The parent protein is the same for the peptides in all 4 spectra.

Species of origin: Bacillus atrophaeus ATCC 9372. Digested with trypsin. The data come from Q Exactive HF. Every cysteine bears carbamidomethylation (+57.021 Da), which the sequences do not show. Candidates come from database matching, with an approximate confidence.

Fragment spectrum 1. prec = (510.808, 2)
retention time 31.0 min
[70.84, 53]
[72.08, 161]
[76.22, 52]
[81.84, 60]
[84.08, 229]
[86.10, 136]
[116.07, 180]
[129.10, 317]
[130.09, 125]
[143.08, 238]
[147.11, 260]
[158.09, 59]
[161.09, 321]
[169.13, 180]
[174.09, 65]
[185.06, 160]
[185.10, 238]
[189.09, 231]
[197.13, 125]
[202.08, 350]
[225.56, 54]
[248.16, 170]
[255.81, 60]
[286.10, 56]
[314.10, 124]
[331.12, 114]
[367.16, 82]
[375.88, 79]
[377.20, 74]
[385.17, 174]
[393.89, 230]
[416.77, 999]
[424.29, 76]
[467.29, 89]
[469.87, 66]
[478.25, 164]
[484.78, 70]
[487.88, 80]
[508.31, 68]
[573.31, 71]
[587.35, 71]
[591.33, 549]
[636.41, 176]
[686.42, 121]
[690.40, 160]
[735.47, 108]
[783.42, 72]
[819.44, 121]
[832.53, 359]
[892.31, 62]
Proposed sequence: STPVKVYVK
Certainty: 0.99
Marked peaks: V immonium = 72.08, K-NH3 immonium = 84.08, y1-H2O = 129.10, y1-NH3 = 130.09, y1 = 147.11, a2 = 161.09, b2 = 189.09, y7 2+ = 416.77, PVKV internal = 424.29, y8 2+ = 467.29, y4 = 508.31, y5 = 636.41, PVKVYV internal = 686.42, y6 = 735.47, y7 = 832.53
Likely co-fragmented peptide: SNEVLTETK/2 at m/z 510.76, with b2 = 202.08, y2 = 248.16, b3 = 331.12, y3 = 377.20, y4 = 478.25, y5 = 591.33, y7 = 819.44

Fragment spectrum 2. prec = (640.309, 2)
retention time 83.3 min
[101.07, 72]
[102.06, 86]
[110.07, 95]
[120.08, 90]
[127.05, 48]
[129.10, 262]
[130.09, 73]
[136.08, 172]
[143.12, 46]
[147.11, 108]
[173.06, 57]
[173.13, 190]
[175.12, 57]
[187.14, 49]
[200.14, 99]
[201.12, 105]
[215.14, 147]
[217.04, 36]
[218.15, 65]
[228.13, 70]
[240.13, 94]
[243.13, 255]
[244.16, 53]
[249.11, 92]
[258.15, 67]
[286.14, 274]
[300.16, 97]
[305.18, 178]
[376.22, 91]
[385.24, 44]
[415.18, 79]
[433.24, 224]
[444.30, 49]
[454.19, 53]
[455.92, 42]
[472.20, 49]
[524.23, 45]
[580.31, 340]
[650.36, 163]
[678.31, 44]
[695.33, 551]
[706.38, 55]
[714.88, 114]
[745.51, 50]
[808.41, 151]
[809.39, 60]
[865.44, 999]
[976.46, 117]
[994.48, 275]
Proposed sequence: GDLEGIDFGASAK
Certainty: 0.99
Marked peaks: E immonium = 102.06, F immonium = 120.08, y1-H2O = 129.10, y1-NH3 = 130.09, y1 = 147.11, b2 = 173.06, y2-H2O = 200.14, y2-NH3 = 201.12, LE-CO internal = 215.14, y2 = 218.15, LE internal = 243.13, a3 = 258.15, b3 = 286.14, LEG internal = 300.16, y3 = 305.18, y4 = 376.22, b4 = 415.18, y5 = 433.24, b5-H2O = 454.19, b5 = 472.20, y6 = 580.31, y7-NH3 = 678.31, y7 = 695.33, y8 = 808.41, y9 = 865.44, y10-H2O = 976.46, y10 = 994.48

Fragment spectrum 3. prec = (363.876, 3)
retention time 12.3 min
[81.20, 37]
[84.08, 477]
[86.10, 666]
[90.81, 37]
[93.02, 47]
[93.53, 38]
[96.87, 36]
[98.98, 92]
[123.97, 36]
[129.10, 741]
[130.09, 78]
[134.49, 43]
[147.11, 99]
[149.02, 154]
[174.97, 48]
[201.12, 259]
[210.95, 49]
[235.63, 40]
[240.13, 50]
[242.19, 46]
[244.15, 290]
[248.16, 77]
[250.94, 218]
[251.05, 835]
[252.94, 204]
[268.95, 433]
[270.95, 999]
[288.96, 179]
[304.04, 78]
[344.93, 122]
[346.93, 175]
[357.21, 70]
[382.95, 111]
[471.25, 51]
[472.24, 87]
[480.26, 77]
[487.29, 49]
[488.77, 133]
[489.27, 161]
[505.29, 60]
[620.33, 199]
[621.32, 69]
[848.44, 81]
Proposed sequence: IKDIDEKTK
Certainty: 0.99
Marked peaks: K-NH3 immonium = 84.08, L/I immonium = 86.10, y1-H2O = 129.10, y1-NH3 = 130.09, y1 = 147.11, b2 = 242.19, y4-H2O 2+ = 244.15, y2 = 248.16, b3 = 357.21, KDID internal = 472.24, y8-NH3 2+ = 480.26, y4-H2O = 487.29, y8 2+ = 488.77, y8 2+ iso1 = 489.27, y5 = 620.33, y7 = 848.44

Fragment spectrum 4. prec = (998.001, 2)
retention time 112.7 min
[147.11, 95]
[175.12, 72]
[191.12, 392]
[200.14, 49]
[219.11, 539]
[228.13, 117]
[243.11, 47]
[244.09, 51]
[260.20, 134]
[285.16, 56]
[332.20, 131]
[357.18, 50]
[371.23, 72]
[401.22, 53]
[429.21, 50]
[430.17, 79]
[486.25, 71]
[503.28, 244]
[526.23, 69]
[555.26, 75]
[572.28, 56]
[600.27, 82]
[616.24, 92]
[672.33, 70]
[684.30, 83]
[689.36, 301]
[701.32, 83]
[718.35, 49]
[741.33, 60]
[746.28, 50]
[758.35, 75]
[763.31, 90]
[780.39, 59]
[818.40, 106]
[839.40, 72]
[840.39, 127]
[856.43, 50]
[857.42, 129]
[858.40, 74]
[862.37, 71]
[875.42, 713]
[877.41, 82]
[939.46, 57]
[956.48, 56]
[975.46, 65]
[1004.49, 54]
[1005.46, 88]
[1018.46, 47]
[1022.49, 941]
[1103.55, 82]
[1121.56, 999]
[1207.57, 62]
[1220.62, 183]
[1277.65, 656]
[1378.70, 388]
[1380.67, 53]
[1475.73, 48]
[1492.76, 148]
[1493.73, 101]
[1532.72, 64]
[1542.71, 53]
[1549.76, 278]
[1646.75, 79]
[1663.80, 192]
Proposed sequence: AFLNGNTGVVFGEWNEIK
Certainty: 0.99
Marked peaks: y1 = 147.11, a2 = 191.12, LN-CO internal = 200.14, b2 = 219.11, LN internal = 228.13, NE internal = 244.09, y2 = 260.20, LNG internal = 285.16, b3 = 332.20, NEI internal = 357.18, y3-H2O = 371.23, b4-NH3 = 429.21, EWN internal = 430.17, y4 = 503.28, b6-NH3 = 600.27, y5-NH3 = 672.33, y5 = 689.36, b7-NH3 = 701.32, b7 = 718.35, b8-NH3 = 758.35, y6 = 818.40, b9-H2O = 856.43, b9-NH3 = 857.42, y7-NH3 = 858.40, y7 = 875.42, b10-NH3 = 956.48, y8-H2O = 1004.49, y8-NH3 = 1005.46, y8 = 1022.49, b11-NH3 = 1103.55, y9 = 1121.56, y10 = 1220.62, y11 = 1277.65, y12 = 1378.70, y14-NH3 = 1532.72, y14 = 1549.76, y15 = 1663.80

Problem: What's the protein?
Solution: 2,3,4,5-tetrahydropyridine-2,6-dicarboxylate N-acetyltransferase (dapH, A0ABM5LW00).

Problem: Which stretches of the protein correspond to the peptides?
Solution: STPVKVYVK (19-27), GDLEGIDFGASAK (28-40), AFLNGNTGVVFGEWNEIK (41-58), IKDIDEKTK (216-224).

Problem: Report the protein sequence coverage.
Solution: Together they cover 49 out of 236 residues (21%).